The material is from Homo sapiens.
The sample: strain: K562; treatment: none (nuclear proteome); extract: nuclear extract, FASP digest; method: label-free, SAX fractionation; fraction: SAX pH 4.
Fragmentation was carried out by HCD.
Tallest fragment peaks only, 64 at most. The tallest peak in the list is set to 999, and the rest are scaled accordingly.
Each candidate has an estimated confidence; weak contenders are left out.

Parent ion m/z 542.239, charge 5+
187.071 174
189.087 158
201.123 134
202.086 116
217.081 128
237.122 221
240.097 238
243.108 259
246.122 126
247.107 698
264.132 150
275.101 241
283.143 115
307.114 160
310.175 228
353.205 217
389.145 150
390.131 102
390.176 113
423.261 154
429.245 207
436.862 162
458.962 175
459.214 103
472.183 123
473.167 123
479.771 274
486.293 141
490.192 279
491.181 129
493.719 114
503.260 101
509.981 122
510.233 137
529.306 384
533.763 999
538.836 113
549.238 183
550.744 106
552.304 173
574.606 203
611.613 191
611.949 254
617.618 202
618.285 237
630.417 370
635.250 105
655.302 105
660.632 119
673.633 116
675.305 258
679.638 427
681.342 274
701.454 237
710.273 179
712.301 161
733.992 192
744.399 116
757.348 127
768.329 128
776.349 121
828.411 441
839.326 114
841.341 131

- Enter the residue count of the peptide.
  Residues: 24.

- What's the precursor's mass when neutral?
  Using (m/z − 1.00728) × 5, the mass is 2706.159 Da.

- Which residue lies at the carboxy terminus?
  H = histidine.

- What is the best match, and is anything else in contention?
  * QYDTYGEEGLKDGHQSSHGDIFSH 99%

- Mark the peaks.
  y2 243.11, a2 264.13, b2-NH3 275.10, b3-H2O 389.15, b3-NH3 390.13, y3 390.18, y12+++ 436.86, b4-H2O 490.19, b4-NH3 491.18, y9++ 493.72, y4 503.26, prec-NH3^5 538.84, y10-NH3++ 549.24, y16+++ 574.61, y17+++ 617.62, y5 618.29, y18+++ 660.63, y6 675.31, y19+++ 679.64, b6-H2O 710.27, y13++ 712.30, y20+++ 733.99, y14++ 776.35, b7-H2O 839.33

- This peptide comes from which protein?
  DnaJ homolog subfamily B member 11 (DNAJB11, Q9UBS4), residues 85 to 108.

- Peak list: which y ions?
  y2, y3, y4, y5, y6, y9, y12, y13, y14, y16, y17, y18, y19 and y20.

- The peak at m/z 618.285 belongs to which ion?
  m/z 618.285 is y5: the last 5 residues (DIFSH), charge 1+.